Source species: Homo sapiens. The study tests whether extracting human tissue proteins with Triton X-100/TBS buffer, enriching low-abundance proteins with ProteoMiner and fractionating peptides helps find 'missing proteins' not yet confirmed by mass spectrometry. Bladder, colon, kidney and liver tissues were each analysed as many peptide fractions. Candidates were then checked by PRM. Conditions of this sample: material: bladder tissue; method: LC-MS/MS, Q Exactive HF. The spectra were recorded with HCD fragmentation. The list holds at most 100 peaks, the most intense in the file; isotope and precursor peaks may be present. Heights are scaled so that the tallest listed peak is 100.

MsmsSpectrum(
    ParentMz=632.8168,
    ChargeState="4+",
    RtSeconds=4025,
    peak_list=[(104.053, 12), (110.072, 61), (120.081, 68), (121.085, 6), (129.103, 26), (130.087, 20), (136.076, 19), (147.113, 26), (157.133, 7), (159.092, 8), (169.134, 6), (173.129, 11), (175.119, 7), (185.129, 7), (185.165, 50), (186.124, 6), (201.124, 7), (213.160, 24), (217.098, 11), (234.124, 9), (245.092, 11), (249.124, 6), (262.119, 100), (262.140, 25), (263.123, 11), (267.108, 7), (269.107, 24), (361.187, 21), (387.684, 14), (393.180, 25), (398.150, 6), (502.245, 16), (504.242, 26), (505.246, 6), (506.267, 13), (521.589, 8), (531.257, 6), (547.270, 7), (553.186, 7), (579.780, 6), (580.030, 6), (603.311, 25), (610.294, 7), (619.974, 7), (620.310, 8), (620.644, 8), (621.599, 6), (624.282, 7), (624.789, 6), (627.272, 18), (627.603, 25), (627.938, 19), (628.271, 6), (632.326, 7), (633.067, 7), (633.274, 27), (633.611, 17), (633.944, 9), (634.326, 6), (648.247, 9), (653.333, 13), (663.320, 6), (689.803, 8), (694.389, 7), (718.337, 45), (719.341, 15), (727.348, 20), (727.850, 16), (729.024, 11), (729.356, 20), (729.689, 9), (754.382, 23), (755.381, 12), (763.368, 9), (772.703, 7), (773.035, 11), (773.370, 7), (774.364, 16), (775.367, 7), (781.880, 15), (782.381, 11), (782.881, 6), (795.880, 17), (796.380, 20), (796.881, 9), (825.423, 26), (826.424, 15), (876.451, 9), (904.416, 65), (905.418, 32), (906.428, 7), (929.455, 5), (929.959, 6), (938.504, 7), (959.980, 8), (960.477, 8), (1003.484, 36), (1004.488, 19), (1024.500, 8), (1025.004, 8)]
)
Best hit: VIMHETSQYHVQHLATFIMDK (prob. 0.99)
Elemental formula: C113H174N30O32S2
Precursor mass error: +1.1 ppm
Intensity explained: 52%
Bonds covered: 14 of 20
Protein match: Epidermal growth factor receptor kinase substrate 8-like protein 2 (EPS8L2, Q9H6S3)
Protein's organism: Homo sapiens
Residues the ladder does not order: V1-I2, T6-V11
Identified fragments: y1 147.11; y2 262.14; y3 393.18; y4 506.27; y5 653.33; y6 754.38; y7 825.42; y8 938.50; y16++ 959.98; y17++ 1024.50; y18+++ 729.02; y19+++ 772.70; y19++++ 579.78; b2 213.16; b11++ 663.32; b12++ 727.35; b13++ 795.88; y1-H2O 129.10; y1-NH3 130.09; b12-H2O++ 718.34; b16-H2O++ 929.46; b17-NH3++ 1003.48; a2 185.17; internal-LA-CO 157.13; internal-LA 185.13; internal-TF 249.12; internal-HE 267.11; internal-MH 269.11; internal-MHE 398.15; Imm-M 104.05; Imm-H 110.07; Imm-F 120.08; Imm-Y 136.08; Imm-F 13C 121.09; y19++++ 13C 580.03; b12++ 13C 727.85; y18+++ 13C 729.36; y18+++ 13C2 729.69; y6 13C 755.38; y19+++ 13C 773.04; y19+++ 13C2 773.37; b13++ 13C 796.38; b13++ 13C2 796.88; y7 13C 826.42; b16-H2O++ 13C 929.96; y16++ 13C 960.48; y17++ 13C 1025.00